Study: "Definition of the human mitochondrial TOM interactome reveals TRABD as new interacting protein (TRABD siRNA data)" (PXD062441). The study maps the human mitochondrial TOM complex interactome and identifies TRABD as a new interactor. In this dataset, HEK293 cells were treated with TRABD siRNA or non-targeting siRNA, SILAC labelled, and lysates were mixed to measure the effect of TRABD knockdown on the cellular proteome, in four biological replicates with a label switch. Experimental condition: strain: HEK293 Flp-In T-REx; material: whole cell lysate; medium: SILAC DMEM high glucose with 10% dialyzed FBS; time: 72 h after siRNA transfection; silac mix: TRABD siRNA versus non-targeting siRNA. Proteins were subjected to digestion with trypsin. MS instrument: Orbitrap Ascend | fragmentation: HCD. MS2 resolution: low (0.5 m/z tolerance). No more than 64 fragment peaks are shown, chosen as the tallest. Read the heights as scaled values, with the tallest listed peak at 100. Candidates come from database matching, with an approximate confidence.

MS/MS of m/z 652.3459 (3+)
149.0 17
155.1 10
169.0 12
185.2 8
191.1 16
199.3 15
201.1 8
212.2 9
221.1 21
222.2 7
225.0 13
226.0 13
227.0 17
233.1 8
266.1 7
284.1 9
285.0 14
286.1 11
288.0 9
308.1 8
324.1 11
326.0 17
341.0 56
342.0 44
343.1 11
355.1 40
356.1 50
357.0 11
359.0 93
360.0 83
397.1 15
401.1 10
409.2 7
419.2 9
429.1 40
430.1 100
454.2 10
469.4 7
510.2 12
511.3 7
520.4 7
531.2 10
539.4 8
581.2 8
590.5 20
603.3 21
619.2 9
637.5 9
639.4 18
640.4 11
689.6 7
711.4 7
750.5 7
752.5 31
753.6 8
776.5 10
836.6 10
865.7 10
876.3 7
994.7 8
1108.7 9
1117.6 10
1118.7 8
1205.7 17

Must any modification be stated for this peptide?
Yes. Mods: a heavy SILAC label on K17.

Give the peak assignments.
155.1 is y1, 191.1 is a2, 199.3 is y3^2, 201.1 is b2-18, 266.1 is y2-18, 284.1 is y2, 397.1 is y3, 510.2 is y4, 603.3 is y10^2, 619.2 is b6-18, 639.4 is y5, 750.5 is b7, 752.5 is y6, 753.6 is y6+i, 836.6 is b15^2, 865.7 is y7, 994.7 is y8, 1108.7 is y9, 1205.7 is y10

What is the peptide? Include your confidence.
AFMTADLPNELIELLEK[+8.0142]
Estimated confidence: confident

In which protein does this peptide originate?
Clathrin heavy chain 2 (CLTCL1, P53675), residues 994 to 1010 (not unique: other genes encoding it, 1).

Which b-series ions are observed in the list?
b7 and b15.